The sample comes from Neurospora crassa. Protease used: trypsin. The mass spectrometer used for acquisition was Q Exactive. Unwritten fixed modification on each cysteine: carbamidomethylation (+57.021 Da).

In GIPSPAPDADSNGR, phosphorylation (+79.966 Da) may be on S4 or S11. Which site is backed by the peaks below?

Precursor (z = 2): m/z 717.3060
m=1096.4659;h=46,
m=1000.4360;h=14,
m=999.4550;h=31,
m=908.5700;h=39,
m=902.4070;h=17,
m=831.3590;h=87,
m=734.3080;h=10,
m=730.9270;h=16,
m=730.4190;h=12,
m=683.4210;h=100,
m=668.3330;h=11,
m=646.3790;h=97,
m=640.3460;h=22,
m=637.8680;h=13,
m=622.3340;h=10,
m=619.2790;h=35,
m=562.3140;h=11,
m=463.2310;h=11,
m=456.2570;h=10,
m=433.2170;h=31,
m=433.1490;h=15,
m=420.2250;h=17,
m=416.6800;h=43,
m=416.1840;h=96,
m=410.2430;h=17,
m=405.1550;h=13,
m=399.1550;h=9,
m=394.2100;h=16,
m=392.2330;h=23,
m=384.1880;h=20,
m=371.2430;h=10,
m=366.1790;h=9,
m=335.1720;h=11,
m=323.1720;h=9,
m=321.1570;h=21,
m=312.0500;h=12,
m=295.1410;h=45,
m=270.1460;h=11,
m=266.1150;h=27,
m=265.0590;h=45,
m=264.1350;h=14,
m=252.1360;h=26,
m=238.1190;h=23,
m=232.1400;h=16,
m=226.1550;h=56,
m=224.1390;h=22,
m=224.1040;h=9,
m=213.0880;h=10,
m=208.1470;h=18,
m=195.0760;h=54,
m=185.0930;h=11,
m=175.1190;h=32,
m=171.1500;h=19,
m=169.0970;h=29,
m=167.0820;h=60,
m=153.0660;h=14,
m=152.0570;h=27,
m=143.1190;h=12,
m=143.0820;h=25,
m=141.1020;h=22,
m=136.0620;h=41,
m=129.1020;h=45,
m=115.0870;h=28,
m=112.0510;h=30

Putting the modification on S4 matches y8++ at 416.1840, y6 at 619.2790 and y8 at 831.3590; putting it on S11 does not. The answer is S4, corresponding to GIPS[Phospho]PAPDADSNGR.

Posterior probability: 0.99
Assignments:
416.1840 → y8++
831.3590 → y8
619.2790 → y6
175.1190 → y1
433.2170 → y4
999.4550 → y10
902.4070 → y9
232.1400 → y2
433.1490 → PS[Phospho]PA internal
143.1190 → a2
734.3080 → y7
399.1550 → PDAD internal